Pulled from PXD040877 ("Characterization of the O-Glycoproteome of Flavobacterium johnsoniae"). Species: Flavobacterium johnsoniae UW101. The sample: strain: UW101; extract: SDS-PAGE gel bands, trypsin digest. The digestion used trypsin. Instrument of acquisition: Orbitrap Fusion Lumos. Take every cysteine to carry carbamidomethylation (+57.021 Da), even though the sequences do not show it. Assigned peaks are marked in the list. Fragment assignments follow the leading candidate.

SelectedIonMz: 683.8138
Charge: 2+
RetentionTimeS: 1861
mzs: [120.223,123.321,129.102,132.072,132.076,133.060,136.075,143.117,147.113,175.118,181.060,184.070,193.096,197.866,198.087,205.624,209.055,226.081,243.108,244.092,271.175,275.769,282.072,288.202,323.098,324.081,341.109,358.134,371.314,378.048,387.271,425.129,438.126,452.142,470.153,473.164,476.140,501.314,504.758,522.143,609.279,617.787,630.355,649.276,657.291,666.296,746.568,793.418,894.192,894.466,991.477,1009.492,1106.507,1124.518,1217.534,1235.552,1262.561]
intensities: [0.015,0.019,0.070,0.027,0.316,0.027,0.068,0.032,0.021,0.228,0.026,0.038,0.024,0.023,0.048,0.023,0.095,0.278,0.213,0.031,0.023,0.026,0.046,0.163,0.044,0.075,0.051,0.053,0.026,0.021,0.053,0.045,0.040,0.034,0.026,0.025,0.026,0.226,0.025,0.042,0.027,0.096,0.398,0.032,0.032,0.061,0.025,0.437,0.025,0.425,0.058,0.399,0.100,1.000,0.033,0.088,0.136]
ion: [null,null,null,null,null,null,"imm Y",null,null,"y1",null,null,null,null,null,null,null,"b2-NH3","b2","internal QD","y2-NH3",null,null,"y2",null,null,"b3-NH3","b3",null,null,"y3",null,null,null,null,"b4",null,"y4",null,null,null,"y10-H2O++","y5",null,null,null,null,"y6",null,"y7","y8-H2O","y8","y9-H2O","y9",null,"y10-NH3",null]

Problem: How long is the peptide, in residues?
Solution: 11 residues in total.

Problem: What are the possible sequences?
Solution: NQDDTYENVIR (99%)

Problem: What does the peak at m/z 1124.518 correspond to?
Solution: m/z 1124.518 = y9; the last 9 residues (DDTYENVIR), charge 1+.

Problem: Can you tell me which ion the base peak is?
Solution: The peak at m/z 1124.518 comes from y9, that is, the last 9 residues (DDTYENVIR), charge 1+.

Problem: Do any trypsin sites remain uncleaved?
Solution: Missed sites: 0.